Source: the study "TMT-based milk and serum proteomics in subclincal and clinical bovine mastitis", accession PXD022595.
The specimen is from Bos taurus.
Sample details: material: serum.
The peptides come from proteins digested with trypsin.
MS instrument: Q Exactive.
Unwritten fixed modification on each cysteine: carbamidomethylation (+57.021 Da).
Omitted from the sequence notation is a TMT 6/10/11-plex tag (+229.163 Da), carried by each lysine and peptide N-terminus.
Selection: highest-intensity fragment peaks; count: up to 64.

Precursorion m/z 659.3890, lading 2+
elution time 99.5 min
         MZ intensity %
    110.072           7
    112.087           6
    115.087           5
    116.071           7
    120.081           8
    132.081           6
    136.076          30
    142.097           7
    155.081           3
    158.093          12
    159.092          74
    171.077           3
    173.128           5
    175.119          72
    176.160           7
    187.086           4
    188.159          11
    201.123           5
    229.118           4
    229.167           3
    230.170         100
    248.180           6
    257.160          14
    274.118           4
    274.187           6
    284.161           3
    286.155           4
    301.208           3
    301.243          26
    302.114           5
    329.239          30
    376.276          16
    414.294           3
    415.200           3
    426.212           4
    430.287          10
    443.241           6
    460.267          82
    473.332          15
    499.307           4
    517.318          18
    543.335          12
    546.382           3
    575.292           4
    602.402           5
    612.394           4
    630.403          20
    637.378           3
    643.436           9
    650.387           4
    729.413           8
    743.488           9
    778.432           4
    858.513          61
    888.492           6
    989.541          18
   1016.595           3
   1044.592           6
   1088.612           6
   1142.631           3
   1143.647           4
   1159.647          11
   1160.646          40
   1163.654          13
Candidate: VTSILDWVR 99%
Elemental formula: C58[13C]4H101N14[15N]O16
Matched intensity: 70%
Cleavages seen: 8 of 8
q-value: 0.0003
Protein: Haptoglobin (HP, Q2TBU0)
Protein positions: 387-395
Observed mass: 1316.763 Da
Order taken from the database: none
Peak identities: 112.087 is imm. R-NH3, 158.093 is y1-NH3, 159.092 is imm. W, 173.128 is internal SI-CO, 175.119 is y1, 201.123 is internal SI, 229.118 is internal LD, 230.170 is whole tag, 257.160 is y2-NH3, 274.118 is internal DW-CO, 274.187 is y2, 286.155 is internal WV, 301.243 is a1, 302.114 is internal DW, 329.239 is b1, 415.200 is internal LDW, 430.287 is b2, 443.241 is y3-NH3, 460.267 is y3, 499.307 is b3-H2O, 517.318 is b3, 575.292 is y4, 612.394 is b4-H2O, 630.403 is b4, 650.387 is precursor-H2O^2, 743.488 is b5, 858.513 is b6, 888.492 is y7, 989.541 is y8, 1016.595 is a7, 1044.592 is b7